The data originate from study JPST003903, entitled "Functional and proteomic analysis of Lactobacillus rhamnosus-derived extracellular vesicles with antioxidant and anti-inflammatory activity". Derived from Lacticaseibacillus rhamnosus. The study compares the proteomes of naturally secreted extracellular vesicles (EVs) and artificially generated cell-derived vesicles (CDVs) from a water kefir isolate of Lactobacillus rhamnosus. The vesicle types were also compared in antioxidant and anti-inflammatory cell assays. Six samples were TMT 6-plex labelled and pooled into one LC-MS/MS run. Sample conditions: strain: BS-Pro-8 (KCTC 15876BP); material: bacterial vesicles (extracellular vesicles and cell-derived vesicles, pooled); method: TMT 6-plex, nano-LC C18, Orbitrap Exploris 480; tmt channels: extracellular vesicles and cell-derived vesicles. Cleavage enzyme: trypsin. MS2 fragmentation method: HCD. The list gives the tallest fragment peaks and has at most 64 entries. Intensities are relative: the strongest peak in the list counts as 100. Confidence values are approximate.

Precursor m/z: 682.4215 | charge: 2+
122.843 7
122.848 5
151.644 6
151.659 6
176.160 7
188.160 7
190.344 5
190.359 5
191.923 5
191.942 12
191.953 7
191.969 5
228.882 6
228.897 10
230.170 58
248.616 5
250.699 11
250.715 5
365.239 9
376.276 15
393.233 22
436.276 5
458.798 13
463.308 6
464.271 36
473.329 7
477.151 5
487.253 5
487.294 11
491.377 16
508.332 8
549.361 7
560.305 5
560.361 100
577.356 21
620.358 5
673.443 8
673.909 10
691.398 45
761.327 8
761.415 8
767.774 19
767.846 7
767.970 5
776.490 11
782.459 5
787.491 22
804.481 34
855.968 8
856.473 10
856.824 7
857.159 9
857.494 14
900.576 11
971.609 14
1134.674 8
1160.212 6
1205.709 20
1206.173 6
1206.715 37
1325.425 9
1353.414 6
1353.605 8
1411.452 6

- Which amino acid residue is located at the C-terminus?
  Lysine, written K.

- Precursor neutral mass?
  1362.828 Da, which is the difference m/z − 1.00728 multiplied by 2.

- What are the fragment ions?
  230.170 -> cleaved tag, 365.239 -> a1, 376.276 -> y1, 393.233 -> b1, 436.276 -> a2, 463.308 -> y2, 464.271 -> b2, 549.361 -> a3, 560.361 -> y3, 577.356 -> b3, 673.443 -> y4, 673.909 -> precursor-NH3 2+, 691.398 -> b4, 776.490 -> a5, 787.491 -> y5, 804.481 -> b5, 900.576 -> y6, 971.609 -> y7

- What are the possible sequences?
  {"(+229.16)-YAINIPSK(+229.16)": 0.99}

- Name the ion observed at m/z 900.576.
  At m/z 900.576: y6, corresponding to the last 6 residues (INIPSK), charge 1+.

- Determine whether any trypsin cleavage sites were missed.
  Zero.